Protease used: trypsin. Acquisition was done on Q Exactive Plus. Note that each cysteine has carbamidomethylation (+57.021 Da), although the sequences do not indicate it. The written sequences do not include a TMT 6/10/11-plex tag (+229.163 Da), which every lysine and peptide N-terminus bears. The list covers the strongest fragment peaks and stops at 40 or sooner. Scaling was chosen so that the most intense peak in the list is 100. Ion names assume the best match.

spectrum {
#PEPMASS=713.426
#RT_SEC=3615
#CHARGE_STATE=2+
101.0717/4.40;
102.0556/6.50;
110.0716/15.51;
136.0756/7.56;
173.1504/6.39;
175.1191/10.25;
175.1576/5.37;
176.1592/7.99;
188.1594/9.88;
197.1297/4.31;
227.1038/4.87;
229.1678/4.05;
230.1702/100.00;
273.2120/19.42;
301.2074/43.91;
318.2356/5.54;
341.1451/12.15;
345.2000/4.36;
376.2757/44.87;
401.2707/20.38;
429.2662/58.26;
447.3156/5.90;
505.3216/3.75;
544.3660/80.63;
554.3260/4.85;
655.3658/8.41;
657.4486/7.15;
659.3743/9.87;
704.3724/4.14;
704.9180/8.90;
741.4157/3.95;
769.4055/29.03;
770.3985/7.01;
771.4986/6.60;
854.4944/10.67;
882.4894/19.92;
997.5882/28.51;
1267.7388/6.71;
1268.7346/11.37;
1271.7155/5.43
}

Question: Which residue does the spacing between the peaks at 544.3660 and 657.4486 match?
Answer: Difference 113.0826, in line with leucine or isoleucine (L/I) (residue mass 113.0841).

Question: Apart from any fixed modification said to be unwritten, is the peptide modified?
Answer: Modifications to report: none.

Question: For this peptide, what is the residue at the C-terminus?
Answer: Lysine, i.e. K.

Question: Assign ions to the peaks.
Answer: [(376.2757, "y(1) +K"), (447.3156, "y(2) +A"), (544.3660, "y(3) +P"), (657.4486, "y(4) +I"), (771.4986, "y(5) +N"), (997.5882, "y(7) +PE"), (301.2074, "b(1) +A"), (429.2662, "b(2) +Q"), (655.3658, "b(4) +PE"), (769.4055, "b(5) +N"), (882.4894, "b(6) +I"), (554.3260, "y(8)-H2O++"), (273.2120, "a(1)"), (401.2707, "a(2)"), (854.4944, "a(6)"), (704.9180, "p-NH3++"), (227.1038, "PE internal"), (341.1451, "PEN internal"), (101.0717, "immonium Q"), (102.0556, "immonium E"), (230.1702, "tag ion")]

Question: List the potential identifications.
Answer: AQPENIPAK
Conf.: very strong

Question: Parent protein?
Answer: Collagen alpha-2(I) chain (COL1A2, O46392), residues 1206 to 1214.

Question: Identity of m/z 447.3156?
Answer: Ion y(2) is the peak at m/z 447.3156: the last 2 residues (AK), charge 1+.